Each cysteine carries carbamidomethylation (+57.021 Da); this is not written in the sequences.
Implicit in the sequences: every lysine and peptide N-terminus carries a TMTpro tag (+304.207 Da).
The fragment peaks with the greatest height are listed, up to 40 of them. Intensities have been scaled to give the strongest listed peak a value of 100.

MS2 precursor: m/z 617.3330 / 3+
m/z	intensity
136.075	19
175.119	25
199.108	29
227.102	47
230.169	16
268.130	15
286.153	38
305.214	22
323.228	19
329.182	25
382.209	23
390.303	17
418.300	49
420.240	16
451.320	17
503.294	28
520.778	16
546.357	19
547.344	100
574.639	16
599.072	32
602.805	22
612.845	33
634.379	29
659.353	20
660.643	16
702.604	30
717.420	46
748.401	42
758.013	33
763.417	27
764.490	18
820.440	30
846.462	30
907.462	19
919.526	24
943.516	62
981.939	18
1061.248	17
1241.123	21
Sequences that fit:
  LESEGSPETLTNLR, 99%
PTMs: only the fixed ones | Chemical formula: C72[13C]7H133N19[15N]2O29 | Error: +1.0 ppm | Intensity explained: 52% | Backbone bonds with an ion: 10 of 13 | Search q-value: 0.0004 | Species: Homo sapiens | Measured neutral mass: 1848.977 Da | Order taken from the database: T9-L10, T11-L13
Peaks accounted for:
136.075	19	n/a
175.119	25	y1
199.108	29	internal PE-CO
227.102	47	internal PE
230.169	16	n/a
268.130	15	n/a
286.153	38	n/a
305.214	22	whole tag
323.228	19	n/a
329.182	25	internal LTN
382.209	23	n/a
390.303	17	a1
418.300	49	b1
420.240	16	n/a
451.320	17	n/a
503.294	28	y4
520.778	16	n/a
546.357	19	n/a
547.344	100	b2
574.639	16	n/a
599.072	32	n/a
602.805	22	n/a
612.845	33	n/a
634.379	29	b3
659.353	20	n/a
660.643	16	n/a
702.604	30	n/a
717.420	46	y6
748.401	42	n/a
758.013	33	n/a
763.417	27	b4
764.490	18	n/a
820.440	30	b5
846.462	30	y7
907.462	19	b6
919.526	24	n/a
943.516	62	y8
981.939	18	n/a
1061.248	17	n/a
1241.123	21	n/a

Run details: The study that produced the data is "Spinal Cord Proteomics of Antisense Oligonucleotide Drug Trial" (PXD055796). Sample species: Homo sapiens. Recorded for this sample: run type: fraction series; material: spinal cord tissue; extract: high-pH reversed-phase peptide fraction; fraction: 55. The enzyme used for digestion was trypsin. For these measurements the instrument was Orbitrap Astral and fragmentation was done by HCD.